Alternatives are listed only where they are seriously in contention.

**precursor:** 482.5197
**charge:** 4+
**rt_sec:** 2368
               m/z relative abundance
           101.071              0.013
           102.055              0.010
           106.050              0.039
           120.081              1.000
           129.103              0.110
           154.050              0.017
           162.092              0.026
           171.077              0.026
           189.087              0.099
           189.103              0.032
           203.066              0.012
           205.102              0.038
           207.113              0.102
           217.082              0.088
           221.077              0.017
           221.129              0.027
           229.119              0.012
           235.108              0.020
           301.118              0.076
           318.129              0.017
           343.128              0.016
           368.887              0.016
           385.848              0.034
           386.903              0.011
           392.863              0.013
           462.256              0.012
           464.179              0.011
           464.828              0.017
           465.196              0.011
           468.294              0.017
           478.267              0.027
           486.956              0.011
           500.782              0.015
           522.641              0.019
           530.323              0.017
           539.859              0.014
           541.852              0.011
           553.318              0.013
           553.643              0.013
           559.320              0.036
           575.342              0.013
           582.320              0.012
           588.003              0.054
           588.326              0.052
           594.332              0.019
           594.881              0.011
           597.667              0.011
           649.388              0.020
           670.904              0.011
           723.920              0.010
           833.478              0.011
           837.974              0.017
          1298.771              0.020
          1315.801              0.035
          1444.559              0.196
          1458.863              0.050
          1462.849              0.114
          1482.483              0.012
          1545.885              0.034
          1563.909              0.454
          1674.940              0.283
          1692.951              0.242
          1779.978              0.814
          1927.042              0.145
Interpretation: FSETFQKVKEKLKIDS
Certainty: 99%
Mods: none | Formula: C88H143N21O27 | Calculated mass: 1926.0462 Da | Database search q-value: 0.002 | Species: Homo sapiens | Neutral mass: 1926.050 Da | Stretches of unproven order: Q6-K7, V8-K11, K13-I14
Annotated peaks:
120.081	F immonium
1779.978	y15
1563.909	y13
1674.940	y14-H2O
1692.951	y14
1927.042	precursor
1462.849	y12
207.113	a2
189.087	internal SE-CO
217.082	internal SE
106.050	y1
1315.801	y11
1545.885	y13-H2O
478.267	precursor-NH3^4+
1298.771	y11-NH3
649.388	y11-H2O^2+
235.108	b2
837.974	y14-H2O^2+
530.323	y9^2+
318.129	internal SET
221.077	y2
101.071	Q immonium
575.342	y5
229.119	internal ID
462.256	y4
203.066	y2-H2O
465.196	b4
102.055	E immonium

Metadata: Sample source (organism): Homo sapiens. Conditions of this sample: material: blood plasma; extract: acetonitrile precipitation and HLB solid-phase extraction (peptides). The experiment did not involve protease digestion of the sample. These spectra were measured on Q Exactive.